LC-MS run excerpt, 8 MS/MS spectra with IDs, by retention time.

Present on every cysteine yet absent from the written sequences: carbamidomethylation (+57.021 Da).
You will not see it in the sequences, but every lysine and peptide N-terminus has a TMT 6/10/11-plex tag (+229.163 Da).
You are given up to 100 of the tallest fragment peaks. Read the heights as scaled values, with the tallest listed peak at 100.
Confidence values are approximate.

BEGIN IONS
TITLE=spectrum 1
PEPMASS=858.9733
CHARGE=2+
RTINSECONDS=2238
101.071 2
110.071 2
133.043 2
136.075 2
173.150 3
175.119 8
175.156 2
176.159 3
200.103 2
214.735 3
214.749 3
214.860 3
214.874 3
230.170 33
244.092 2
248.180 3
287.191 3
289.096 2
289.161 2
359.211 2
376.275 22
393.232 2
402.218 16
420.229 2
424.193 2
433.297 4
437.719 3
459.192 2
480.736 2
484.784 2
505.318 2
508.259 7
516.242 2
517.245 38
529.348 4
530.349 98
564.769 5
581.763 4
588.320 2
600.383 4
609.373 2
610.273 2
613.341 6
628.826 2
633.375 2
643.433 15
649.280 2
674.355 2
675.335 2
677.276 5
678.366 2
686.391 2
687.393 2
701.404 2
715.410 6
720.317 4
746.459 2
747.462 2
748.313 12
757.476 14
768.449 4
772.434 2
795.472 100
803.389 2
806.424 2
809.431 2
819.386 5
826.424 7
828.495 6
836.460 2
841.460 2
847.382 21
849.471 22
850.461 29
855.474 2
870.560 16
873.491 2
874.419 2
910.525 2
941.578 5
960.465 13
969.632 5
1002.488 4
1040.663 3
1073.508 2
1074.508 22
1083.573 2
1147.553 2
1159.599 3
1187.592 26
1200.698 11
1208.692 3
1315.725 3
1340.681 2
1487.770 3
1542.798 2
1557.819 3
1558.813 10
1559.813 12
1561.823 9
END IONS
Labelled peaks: y1 +K 376.28, y2 +G 433.30, y3 +P 530.35, y4 +L 643.43, y5 +N 757.48, y6 +L 870.56, y7 +V 969.63, y8 +A 1040.66, y9 +C 1200.70, y10 +D 1315.73, b1 +G 287.19, b2 +D 402.22, b3 +D 517.25, b4 +C 677.28, b5 +A 748.31, b6 +V 847.38, b7 +L 960.47, b8 +N 1074.51, b9 +L 1187.59, a4 649.28, a5 720.32, a6 819.39, a9 1159.60, p-NH3(2+) 850.46, Imm-C(cam) 133.04, intact tag 230.17
Leading candidate: GDDCAVLNLPGK
Est. probability: 0.99
Modifications: only the fixed ones
Calculated monoisotopic mass: 1715.9282 Da
Precursor error: +2.2 ppm
Share of listed intensity explained: 56%
Bonds covered: 11 of 11
Measured neutral mass: 1715.932 Da
Residues whose order the peaks leave open: none

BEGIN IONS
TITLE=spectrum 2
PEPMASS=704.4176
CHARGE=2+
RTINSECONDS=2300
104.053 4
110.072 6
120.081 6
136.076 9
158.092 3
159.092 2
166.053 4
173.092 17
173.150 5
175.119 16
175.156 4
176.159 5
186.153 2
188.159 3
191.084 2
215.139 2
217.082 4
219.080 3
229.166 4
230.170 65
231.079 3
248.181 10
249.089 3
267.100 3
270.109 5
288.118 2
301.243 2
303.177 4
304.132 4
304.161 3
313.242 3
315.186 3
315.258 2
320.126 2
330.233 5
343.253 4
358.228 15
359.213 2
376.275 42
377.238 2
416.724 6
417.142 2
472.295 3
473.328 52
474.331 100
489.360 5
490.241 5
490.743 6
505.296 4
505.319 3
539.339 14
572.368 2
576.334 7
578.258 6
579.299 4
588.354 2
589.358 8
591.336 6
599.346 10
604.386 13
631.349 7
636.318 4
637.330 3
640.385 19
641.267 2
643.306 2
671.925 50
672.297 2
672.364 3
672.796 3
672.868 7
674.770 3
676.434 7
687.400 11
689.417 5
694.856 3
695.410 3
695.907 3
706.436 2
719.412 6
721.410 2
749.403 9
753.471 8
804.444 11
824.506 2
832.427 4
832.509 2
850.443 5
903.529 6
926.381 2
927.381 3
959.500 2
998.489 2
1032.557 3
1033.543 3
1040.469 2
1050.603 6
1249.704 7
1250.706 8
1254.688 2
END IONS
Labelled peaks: y1 +K 376.28, y2 +E 505.32, y3 +V 604.39, y4 +D 719.41, y7 +FAL 1050.60, b1 +Q 358.23, b2 +F 505.30, b3 +A 576.33, b4 +L 689.42, b5 +D 804.44, b7 +VE 1032.56, a1 330.23, p-H2O(2+) 695.41, p-NH3(2+) 695.91, Imm-F 120.08, intact tag 230.17
Leading candidate: QFALDVEK
Est. probability: 0.99
Modifications: only the fixed ones
Calculated monoisotopic mass: 1406.8175 Da
Precursor error: +2.2 ppm
Share of listed intensity explained: 25%
Bonds covered: 7 of 7
Measured neutral mass: 1406.821 Da
Residues whose order the peaks leave open: none
Likely also present: YADGLTM(ox)ADTAITYK (3+), giving y2 539.34, b3 579.30, b4 636.32, y3 640.39, b5 749.40, y4 753.47, y5 824.51

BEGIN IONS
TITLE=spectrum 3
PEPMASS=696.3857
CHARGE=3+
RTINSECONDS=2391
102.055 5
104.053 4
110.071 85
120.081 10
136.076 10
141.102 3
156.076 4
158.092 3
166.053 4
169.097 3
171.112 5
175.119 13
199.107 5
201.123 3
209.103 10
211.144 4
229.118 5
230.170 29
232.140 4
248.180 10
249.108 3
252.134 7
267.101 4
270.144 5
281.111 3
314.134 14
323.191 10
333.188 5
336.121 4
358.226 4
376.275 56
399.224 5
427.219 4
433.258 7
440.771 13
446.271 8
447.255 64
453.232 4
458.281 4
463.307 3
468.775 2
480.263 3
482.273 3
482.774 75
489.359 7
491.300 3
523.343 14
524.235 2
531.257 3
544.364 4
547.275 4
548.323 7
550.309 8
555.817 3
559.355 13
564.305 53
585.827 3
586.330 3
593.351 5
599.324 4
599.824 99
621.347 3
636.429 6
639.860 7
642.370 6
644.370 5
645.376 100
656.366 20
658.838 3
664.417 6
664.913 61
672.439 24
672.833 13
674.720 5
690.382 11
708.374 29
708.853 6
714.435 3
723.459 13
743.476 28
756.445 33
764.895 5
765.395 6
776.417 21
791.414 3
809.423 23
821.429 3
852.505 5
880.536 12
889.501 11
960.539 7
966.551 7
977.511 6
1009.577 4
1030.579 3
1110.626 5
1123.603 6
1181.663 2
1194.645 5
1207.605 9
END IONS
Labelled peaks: y1 +R 175.12, y2 +G 232.14, y3 +T 333.19, y4 +L 446.27, y5 +L 559.36, y6 +L 672.44, y7 +A 743.48, y8 +H 880.54, y8(2+) 440.77, y9 +E 1009.58, y10 +T 1110.63, y10(2+) 555.82, y11 +A 1181.66, y12(2+) +P 639.86, y13(2+) +T 690.38, b2 +SY 480.26, b3 +L 593.35, b4 +D 708.37, b5 +T 809.42, b7 +PA 977.51, b9 +TE 1207.61, b10(2+) +H 672.83, b12(2+) +AL 764.90, b13(2+) +L 821.43, y1-NH3 158.09, b5-H2O 791.41, TPA-H2O internal 252.13, TPA internal 270.14, DTP internal 314.13, LDTP internal 427.22, Imm-E 102.06, Imm-H 110.07, Imm-Y 136.08, intact tag 230.17, b12(2+)+i 765.40
Leading candidate: SYLDTPATEHALLLTGR
Est. probability: 0.99
Modifications: only the fixed ones
Calculated monoisotopic mass: 2086.1262 Da
Precursor error: +4.4 ppm
Share of listed intensity explained: 33%
Bonds covered: 15 of 16
Measured neutral mass: 2086.135 Da
Residues whose order the peaks leave open: S1-Y2

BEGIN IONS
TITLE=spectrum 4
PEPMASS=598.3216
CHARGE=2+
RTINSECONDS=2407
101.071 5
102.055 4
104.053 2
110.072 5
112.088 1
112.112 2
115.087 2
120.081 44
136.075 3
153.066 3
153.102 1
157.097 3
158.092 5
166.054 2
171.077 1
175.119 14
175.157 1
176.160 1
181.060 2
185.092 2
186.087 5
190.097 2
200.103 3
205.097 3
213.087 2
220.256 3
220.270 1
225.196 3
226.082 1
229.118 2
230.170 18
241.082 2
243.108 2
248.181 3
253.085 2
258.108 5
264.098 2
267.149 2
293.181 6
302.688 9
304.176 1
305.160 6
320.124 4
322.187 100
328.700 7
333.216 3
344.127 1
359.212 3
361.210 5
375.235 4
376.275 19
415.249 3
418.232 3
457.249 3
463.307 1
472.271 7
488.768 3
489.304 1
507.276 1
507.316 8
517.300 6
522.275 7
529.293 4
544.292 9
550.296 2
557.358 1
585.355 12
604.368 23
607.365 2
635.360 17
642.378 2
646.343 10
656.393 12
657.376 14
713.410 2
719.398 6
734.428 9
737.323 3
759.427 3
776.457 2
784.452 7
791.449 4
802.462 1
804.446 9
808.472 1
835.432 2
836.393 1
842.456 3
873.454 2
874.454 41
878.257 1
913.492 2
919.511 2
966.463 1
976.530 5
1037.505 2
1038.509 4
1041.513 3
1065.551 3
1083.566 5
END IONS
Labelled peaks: y1 +R 175.12, y2 +F 322.19, y4 +LD 550.30, y7 +GVE 835.43, b1 +M 361.21, b2 +G 418.23, b3 +V 517.30, b4 +E 646.34, b5 +L 759.43, b6 +D 874.45, y1-NH3 158.09, y2-H2O 304.18, y2-NH3 305.16, a1 333.22, a3 489.30, GV internal 157.10, VE internal 229.12, Imm-E 102.06, Imm-M 104.05, Imm-R-NH3 112.09, Imm-F 120.08, intact tag 230.17
Leading candidate: MGVELDFR
Est. probability: 0.99
Modifications: only the fixed ones
Calculated monoisotopic mass: 1194.6270 Da
Precursor error: +1.4 ppm
Share of listed intensity explained: 45%
Bonds covered: 7 of 7
Measured neutral mass: 1194.629 Da
Residues whose order the peaks leave open: none
Likely also present: EYLVGQGVDPMK (3+), giving y1 376.28, y2 507.32, b2 522.28, y3 604.37, b3 635.36, y4 719.40, b4 734.43, b5 791.45, b6 919.51, b7 976.53

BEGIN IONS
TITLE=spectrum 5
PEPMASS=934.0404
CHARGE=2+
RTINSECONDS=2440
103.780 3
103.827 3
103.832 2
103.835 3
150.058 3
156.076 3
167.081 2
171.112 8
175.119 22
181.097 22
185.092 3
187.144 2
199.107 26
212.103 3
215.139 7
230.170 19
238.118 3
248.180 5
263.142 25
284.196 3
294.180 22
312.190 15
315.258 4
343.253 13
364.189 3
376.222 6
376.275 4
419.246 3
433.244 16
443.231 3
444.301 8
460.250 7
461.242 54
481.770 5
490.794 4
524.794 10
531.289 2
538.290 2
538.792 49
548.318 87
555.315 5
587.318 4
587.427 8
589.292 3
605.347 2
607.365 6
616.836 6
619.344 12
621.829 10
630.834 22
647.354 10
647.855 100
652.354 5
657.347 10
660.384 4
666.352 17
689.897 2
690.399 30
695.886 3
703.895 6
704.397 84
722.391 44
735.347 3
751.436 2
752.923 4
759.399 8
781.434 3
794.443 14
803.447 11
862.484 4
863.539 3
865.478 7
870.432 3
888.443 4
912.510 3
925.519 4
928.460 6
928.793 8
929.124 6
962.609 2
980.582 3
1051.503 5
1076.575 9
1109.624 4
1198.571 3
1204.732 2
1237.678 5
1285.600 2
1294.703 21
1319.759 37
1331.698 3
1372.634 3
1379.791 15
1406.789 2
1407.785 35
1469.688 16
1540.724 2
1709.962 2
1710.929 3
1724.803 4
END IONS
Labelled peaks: y1 +R 175.12, y4 +PYL 548.32, b1 +K 587.43, b3 +FE 863.54, b4 +V 962.61, b6 +IE 1204.73, b7 +D 1319.76, b7(2+) 660.38, y4-NH3 531.29, y7-NH3 888.44, b9-H2O(2+) 781.43, p-NH3(2+) 925.52, intact tag 230.17
Leading candidate: KFEVIEDPYLR
Est. probability: 0.98
Modifications: only the fixed ones
Calculated monoisotopic mass: 1866.0657 Da
Precursor error: +0.3 ppm
Share of listed intensity explained: 17%
Bonds covered: 6 of 10
Measured neutral mass: 1866.066 Da
Residues whose order the peaks leave open: F2-E3, I5-E6, P8-L10

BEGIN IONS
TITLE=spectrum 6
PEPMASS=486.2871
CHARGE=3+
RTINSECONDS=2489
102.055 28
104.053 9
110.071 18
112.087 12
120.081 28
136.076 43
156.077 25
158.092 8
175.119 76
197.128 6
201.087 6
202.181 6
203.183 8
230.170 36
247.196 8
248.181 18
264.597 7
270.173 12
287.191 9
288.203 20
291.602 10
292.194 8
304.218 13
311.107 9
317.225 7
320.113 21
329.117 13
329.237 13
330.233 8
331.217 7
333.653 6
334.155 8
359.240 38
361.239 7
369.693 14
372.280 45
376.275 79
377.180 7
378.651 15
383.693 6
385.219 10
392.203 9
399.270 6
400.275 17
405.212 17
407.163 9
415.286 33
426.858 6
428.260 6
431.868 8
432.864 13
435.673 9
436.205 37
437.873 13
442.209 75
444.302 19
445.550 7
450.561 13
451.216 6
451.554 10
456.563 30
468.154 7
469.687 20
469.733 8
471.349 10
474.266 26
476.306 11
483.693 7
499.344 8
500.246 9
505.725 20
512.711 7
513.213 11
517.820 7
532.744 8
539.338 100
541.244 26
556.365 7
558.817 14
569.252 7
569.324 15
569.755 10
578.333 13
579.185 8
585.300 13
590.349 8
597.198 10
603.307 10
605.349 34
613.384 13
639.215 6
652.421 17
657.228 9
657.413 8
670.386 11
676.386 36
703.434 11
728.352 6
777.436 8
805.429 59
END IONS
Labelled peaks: y1 +K 376.28, y2 +Y 539.34, y2(2+) 270.17, y3 +I 652.42, b1 +V 329.24, b2 +F 476.31, b3 +E 605.35, b4 +A 676.39, b5 +E 805.43, a5 777.44, Imm-E 102.06, Imm-F 120.08, Imm-Y 136.08, intact tag 230.17
Leading candidate: VFEAEIYK
Est. probability: 0.99
Modifications: only the fixed ones
Calculated monoisotopic mass: 1455.8379 Da
Precursor error: +1.1 ppm
Share of listed intensity explained: 30%
Bonds covered: 7 of 7
Measured neutral mass: 1455.839 Da
Residues whose order the peaks leave open: none

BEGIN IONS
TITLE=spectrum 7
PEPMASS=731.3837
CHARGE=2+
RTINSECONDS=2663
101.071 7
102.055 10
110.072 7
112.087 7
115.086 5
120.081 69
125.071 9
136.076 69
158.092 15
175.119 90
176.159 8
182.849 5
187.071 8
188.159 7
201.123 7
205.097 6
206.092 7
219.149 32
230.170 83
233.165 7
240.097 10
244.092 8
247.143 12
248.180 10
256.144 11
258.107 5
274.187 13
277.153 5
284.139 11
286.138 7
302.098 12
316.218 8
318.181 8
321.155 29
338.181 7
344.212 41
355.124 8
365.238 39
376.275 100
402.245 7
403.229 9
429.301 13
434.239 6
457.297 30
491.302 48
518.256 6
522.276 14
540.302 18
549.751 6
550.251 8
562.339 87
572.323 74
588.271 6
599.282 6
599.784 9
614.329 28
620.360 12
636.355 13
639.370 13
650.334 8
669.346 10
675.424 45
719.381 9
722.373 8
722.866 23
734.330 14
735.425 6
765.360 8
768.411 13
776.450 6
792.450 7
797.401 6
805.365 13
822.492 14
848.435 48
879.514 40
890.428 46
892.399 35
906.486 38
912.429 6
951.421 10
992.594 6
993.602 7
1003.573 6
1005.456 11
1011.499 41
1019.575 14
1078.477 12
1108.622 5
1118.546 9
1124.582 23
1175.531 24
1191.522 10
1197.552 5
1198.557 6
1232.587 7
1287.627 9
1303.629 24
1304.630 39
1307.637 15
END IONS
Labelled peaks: y1 +R 175.12, y2 +Y 338.18, y4 +YL 614.33, y7 +DFE 1005.46, y8 +L 1118.55, b1 +N 344.21, b2 +L 457.30, b3 +D 572.32, b5 +FE 848.44, b6 +Y 1011.50, b7 +L 1124.58, y1-NH3 158.09, y2-NH3 321.16, y3-NH3 434.24, a1 316.22, a2 429.30, p-H2O(2+) 722.37, p-NH3(2+) 722.87, Imm-E 102.06, Imm-R-NH3 112.09, Imm-F 120.08, Imm-Y 136.08, intact tag 230.17
Leading candidate: NLDFEYLYR
Est. probability: 0.99
Modifications: only the fixed ones
Calculated monoisotopic mass: 1460.7503 Da
Precursor error: +1.8 ppm
Share of listed intensity explained: 39%
Bonds covered: 7 of 8
Measured neutral mass: 1460.753 Da
Residues whose order the peaks leave open: F4-E5
Likely also present: VFYEQDADLGFLADK (3+), giving y1 376.28, y2 491.30, y3 562.34, b3 639.37, y4 675.42, b4 768.41, y5 822.49, y6 879.51, y7 992.59, b8 1197.55

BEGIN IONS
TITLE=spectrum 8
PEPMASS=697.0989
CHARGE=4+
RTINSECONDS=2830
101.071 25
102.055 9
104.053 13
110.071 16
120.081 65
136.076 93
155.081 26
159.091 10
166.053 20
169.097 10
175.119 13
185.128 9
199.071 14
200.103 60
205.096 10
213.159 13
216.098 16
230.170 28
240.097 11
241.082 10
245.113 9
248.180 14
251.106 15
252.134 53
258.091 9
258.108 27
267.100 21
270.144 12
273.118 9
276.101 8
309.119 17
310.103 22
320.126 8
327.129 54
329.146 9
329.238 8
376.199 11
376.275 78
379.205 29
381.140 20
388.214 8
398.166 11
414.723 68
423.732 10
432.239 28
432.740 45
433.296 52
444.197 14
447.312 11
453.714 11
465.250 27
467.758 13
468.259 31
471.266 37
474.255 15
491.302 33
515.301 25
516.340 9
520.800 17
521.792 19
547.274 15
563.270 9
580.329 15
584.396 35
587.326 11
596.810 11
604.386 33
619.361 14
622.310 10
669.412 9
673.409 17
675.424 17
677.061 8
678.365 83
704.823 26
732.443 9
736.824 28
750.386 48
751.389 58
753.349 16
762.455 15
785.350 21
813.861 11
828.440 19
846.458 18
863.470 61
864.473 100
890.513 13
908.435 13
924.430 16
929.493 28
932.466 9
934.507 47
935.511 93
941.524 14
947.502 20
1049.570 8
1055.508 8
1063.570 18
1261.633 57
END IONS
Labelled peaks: y1 +K 376.28, y2 +G 433.30, y3 +M(ox) 580.33, y10(2+) 736.82, y11(2+) +P 785.35, y12(2+) +G 813.86, b3 +DAV 515.30, b4 +Y 678.37, b6 +PA 846.46, b7 +T 947.50, y10-CH4SO(2+) 704.82, y11-CH4SO(2+) 753.35, b6-H2O 828.44, b7-H2O 929.49, GPP internal 252.13, PAT internal 270.14, Imm-E 102.06, Imm-M 104.05, Imm-Y 136.08, intact tag 230.17
Leading candidate: DAVYPATLVGPPPMEDCYM(ox)GK
Est. probability: 0.90
Other contenders: DAVYPATLVGPPPM(ox)EDCYMGK, probability 0.10
Modifications: oxidation on M19
Calculated monoisotopic mass: 2784.3578 Da
Precursor error: +3.1 ppm
Share of listed intensity explained: 26%
Bonds covered: 10 of 20
Measured neutral mass: 2784.366 Da
Residues whose order the peaks leave open: D1-V3, P5-A6, L8-V9, P12-Y18

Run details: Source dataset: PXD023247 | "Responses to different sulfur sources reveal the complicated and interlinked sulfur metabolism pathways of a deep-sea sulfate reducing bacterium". Sample organism: Oceanidesulfovibrio marinus. Sample details: run type: fraction series; strain: CS1; material: cells. Protein digestion was performed with trypsin. Acquisition details: instrument Q Exactive Plus, fragmentation HCD.